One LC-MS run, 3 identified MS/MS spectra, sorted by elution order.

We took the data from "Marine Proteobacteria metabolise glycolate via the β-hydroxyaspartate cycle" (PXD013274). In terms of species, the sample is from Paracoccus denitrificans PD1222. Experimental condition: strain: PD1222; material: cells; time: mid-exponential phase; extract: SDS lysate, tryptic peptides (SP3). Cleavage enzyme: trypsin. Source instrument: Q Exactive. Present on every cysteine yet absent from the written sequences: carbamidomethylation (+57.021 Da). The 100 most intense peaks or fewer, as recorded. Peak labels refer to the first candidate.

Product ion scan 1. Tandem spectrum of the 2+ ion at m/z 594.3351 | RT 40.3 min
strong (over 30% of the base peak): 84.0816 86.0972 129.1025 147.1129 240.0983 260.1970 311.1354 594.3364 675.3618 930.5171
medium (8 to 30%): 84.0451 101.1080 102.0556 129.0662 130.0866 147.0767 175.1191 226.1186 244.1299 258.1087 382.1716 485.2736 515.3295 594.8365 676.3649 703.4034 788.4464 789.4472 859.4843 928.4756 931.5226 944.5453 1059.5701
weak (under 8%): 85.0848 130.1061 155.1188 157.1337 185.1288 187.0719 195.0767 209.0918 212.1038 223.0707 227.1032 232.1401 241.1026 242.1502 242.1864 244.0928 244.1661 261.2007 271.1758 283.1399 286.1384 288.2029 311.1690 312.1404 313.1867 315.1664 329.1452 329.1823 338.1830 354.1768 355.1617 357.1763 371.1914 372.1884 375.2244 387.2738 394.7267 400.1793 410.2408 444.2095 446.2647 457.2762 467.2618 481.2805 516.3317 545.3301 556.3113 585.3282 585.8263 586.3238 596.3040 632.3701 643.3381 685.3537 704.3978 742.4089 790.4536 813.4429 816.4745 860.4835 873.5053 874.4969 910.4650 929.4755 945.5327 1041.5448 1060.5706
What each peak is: y1 (147.11) | y2 (260.20) | y3 (375.22) | y4 (446.26) | y5 (545.33) | y6 (632.37) | y7 (703.40) | y8 (816.47) | y9 (873.51) | y10 (944.55) | y11 (1059.57) | b2 (244.13) | b3 (315.17) | b4 (372.19) | b5 (485.27) | b6 (556.31) | b7 (643.34) | b8 (742.41) | b9 (813.44) | b10 (928.48) | b11 (1041.54) | y1-H2O (129.10) | y1-NH3 (130.09) | y2-H2O (242.19) | b2-H2O (226.12) | b2-NH3 (227.10) | b4-H2O (354.18) | b4-NH3 (355.16) | b5-H2O (467.26) | b10-H2O (910.47) | a1 (101.11) | a5 (457.28) | precursor-H2O(2+) (585.33) | precursor-NH3(2+) (585.83) | precursor(2+) (594.34) | internal-AGI (242.15) | internal-DAG (244.09) | internal-VAD (286.14) | internal-AGIA (313.19) | internal-GIAS (329.18) | internal-DAGI (357.18) | immonium K-NH3 (84.08) | immonium L/I (86.10) | immonium K-NH3+i (85.08) | y1-H2O+i (130.11) | y2+i (261.20) | precursor-NH3(2+)+i (586.32) | precursor(2+)+i (594.84) | b10+i (929.48) | y11+i (1060.57)
Putative IDs:
1. KDAGIASVADLK (confidence 99%)
Formula: C51H90N14O18; Calculated monoisotopic mass: 1186.6558 Da; Species: Paracoccus denitrificans; Observed mass: 1186.656 Da

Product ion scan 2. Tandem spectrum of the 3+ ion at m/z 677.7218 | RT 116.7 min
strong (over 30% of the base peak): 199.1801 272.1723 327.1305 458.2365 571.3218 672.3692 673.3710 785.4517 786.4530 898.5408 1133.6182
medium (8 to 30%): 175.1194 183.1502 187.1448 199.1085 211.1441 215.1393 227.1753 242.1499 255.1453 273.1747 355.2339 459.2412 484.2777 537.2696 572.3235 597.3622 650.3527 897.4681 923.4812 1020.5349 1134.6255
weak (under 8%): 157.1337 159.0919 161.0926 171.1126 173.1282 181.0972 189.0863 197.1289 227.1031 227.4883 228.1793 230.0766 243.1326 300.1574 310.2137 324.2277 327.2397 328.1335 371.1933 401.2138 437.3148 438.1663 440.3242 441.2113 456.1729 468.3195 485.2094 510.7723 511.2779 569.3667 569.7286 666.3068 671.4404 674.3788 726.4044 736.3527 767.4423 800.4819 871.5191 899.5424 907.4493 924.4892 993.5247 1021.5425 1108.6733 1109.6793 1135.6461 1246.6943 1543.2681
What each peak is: y1 (175.12) | y2 (272.17) | y3 (401.21) | y4 (458.24) | y5 (571.32) | y6 (672.37) | y7 (785.45) | y8 (898.54) | y10 (1108.67) | b2 (227.18) | b4 (355.23) | b5 (468.32) | b6 (597.36) | b10 (923.48) | b11 (1020.53) | b12 (1133.62) | b13 (1246.69) | y2-NH3 (255.15) | y4-NH3 (441.21) | y7-H2O (767.44) | a2 (199.18) | a4 (327.24) | a5 (440.32) | a6 (569.37) | internal-GI (171.11) | internal-PL-CO (183.15) | internal-LT-CO (187.14) | internal-LT-H2O (197.13) | internal-EP-CO (199.11) | internal-PL (211.14) | internal-LT (215.14) | internal-EP (227.10) | internal-GGD (230.08) | internal-LAG (242.15) | internal-IE (243.13) | internal-GIE (300.16) | internal-PLI (324.23) | internal-PGGD (327.13) | internal-AGIE (371.19) | internal-PLIL (437.31) | internal-PGGDPL (537.27) | b2+i (228.18) | y2+i (273.17) | internal-PGGD+i (328.13) | y4+i (459.24) | y5+i (572.32) | y6+i (673.37) | y6+2i (674.38) | y7+i (786.45) | y8+i (899.54) | b10+i (924.49) | b11+i (1021.54) | y10+i (1109.68) | b12+i (1134.63)
Putative IDs:
1. LLAGIEPGGDPLILTIGEPR (confidence 99%)
Formula: C92H155N23O28; Calculated monoisotopic mass: 2030.1412 Da; Species: Paracoccus denitrificans; Observed mass: 2030.144 Da

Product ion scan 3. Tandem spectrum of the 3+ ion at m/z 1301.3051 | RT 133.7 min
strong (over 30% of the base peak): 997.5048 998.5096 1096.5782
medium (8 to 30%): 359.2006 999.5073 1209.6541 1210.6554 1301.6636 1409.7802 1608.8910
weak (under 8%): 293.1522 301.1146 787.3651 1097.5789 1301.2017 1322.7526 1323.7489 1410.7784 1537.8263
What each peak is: y3 (359.20) | y7 (787.37) | y9 (997.50) | y10 (1096.58) | y11 (1209.65) | y12 (1322.75) | y13 (1409.78) | y14 (1537.83) | y15 (1608.89) | internal-DNA (301.11) | y9+i (998.51) | y9+2i (999.51) | y10+i (1097.58) | y11+i (1210.66) | y12+i (1323.75) | y13+i (1410.78)
Putative IDs:
1. YDDNAMTTNAVLSGQHDVYVVAQSLLVPINEANPSR (confidence 90%)
Formula: C168H265N47O58S; Calculated monoisotopic mass: 3900.8952 Da; Species: Paracoccus denitrificans; Observed mass: 3900.893 Da